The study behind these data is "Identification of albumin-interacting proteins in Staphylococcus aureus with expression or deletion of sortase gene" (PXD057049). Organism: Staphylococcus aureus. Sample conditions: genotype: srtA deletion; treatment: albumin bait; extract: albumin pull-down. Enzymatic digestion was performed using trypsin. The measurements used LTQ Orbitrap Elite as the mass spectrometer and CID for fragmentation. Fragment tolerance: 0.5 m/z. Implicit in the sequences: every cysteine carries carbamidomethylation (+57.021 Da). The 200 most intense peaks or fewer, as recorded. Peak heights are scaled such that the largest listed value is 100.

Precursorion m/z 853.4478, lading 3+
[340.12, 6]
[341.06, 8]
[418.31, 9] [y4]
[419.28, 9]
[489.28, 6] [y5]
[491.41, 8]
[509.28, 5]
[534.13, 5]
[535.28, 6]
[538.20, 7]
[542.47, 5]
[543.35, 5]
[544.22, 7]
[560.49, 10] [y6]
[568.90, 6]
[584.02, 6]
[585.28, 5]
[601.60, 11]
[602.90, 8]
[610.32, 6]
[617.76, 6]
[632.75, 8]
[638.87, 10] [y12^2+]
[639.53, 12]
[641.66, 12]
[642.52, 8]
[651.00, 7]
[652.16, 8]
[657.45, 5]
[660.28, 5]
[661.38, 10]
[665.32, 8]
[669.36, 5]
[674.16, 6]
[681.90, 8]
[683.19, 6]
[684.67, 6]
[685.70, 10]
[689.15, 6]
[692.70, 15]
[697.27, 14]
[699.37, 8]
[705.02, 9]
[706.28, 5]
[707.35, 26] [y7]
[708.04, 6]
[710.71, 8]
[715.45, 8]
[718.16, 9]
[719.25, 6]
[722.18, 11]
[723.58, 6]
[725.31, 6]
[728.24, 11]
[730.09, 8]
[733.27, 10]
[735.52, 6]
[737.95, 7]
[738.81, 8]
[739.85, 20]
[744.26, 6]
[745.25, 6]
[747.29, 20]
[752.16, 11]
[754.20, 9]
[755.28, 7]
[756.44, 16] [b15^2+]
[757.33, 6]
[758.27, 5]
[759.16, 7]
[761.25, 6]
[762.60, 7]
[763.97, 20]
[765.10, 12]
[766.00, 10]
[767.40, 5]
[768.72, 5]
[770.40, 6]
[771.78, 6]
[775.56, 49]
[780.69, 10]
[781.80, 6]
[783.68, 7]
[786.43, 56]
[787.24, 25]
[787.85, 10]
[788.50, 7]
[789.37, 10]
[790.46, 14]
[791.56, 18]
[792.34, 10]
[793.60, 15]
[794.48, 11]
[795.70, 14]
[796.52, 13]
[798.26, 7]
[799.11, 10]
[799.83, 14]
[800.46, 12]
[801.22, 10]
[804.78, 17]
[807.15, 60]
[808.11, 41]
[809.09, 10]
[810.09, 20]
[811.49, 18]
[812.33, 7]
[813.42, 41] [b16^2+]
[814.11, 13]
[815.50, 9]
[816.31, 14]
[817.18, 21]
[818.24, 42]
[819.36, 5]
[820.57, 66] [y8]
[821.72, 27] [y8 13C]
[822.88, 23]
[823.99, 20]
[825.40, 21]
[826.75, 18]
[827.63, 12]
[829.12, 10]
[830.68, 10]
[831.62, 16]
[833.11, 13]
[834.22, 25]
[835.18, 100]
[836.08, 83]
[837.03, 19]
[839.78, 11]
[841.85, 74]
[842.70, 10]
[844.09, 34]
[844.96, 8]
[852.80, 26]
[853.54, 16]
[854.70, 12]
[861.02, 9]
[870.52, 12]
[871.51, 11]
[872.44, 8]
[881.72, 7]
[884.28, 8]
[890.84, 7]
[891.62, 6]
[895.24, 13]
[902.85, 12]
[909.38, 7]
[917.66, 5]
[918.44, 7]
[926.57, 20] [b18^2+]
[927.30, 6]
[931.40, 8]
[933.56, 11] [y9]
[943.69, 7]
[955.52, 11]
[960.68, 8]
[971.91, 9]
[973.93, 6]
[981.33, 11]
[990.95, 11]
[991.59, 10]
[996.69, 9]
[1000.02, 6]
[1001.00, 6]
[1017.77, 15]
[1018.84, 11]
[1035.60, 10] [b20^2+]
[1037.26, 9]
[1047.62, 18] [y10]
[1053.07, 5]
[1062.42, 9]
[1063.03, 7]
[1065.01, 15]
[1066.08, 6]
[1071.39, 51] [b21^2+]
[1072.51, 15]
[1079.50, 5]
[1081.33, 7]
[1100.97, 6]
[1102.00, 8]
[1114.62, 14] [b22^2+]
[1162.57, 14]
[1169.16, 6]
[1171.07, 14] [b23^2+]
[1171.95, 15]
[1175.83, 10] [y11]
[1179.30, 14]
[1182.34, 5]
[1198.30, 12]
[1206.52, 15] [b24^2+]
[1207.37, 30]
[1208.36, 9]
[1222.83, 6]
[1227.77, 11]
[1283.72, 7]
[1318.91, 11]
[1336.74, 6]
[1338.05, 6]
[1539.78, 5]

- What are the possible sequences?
  GTSIHLDFPSVGATQNIIM[Oxidation]AASLAK
Assignment confidence: secure